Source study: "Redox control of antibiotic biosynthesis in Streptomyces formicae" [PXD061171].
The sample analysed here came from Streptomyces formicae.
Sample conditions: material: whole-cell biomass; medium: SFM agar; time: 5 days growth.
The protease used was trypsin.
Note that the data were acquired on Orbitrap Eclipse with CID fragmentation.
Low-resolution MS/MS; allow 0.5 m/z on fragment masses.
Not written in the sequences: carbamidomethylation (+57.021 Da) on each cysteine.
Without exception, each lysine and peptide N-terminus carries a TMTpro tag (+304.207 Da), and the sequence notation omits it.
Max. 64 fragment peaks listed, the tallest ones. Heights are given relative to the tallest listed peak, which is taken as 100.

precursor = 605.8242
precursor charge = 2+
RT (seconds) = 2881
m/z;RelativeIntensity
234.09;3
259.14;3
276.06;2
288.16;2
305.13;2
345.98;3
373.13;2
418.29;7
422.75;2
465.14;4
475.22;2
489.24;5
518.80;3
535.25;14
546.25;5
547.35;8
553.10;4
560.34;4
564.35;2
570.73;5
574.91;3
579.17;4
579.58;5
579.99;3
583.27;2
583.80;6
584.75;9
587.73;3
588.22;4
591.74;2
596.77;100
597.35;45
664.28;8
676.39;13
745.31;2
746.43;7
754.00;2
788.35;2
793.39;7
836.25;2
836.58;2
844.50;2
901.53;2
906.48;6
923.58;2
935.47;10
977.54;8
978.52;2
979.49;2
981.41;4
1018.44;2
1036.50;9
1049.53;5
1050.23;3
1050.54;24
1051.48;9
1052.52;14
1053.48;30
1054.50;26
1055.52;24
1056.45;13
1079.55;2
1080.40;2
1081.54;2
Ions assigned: b1 at 418.29 | y4 at 535.25 | b2 at 547.35 | precursor-H2O^2+ at 596.77 | y5 at 664.28 | b3 at 676.39 | y6 at 793.39 | b5 at 935.47 | b6 at 1036.50
Candidate: LEECVTR [confident]
Mods: only the fixed ones
Mass error: -0.8 ppm
Explained intensity: 34%
Bond coverage: 5 of 6
Measured neutral mass: 1209.634 Da